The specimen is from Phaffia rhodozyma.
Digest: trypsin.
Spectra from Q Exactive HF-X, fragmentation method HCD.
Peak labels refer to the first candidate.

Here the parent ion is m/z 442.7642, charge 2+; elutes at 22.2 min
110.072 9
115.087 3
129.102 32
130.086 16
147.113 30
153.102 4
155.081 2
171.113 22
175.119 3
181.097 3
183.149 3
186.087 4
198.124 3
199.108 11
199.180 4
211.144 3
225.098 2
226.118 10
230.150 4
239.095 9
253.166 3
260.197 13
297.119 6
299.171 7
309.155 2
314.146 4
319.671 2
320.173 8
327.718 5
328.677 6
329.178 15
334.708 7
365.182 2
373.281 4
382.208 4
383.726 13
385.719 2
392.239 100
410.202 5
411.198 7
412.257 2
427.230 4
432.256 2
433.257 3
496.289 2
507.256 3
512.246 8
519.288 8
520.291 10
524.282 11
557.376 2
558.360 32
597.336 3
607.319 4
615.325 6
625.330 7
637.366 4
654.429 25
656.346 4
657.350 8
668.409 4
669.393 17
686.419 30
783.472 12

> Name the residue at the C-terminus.
The residue is lysine (K).

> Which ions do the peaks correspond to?
y1 147.113, y2 260.197, y3 373.281, y5 558.360, y6 686.419, y7 783.472, y7²⁺ 392.239, b2 199.108, b5 512.246, b6 625.330, y1-H2O 129.102, y1-NH3 130.086, y6-NH3 669.393, y7-NH3²⁺ 383.726, b2-H2O 181.097, b3-H2O 309.155, b6-H2O 607.319, a2 171.113, a3 299.171, a6 597.336, int. QG 186.087, int. PQ-CO 198.124, int. PQ 226.118, int. QGQ 314.146, int. PQGQ 411.198, int. GQII 412.257, int. QGQI 427.230, int. PQGQI 524.282, int. PQGQII 637.366

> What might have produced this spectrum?
TPQGQIIK, almost certain

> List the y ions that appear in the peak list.
y1, y2, y3, y5, y6 and y7.

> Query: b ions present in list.
b2, b5 and b6.

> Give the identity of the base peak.
m/z 392.239 is identified as y7²⁺, representing the last 7 residues (PQGQIIK), charge 2+.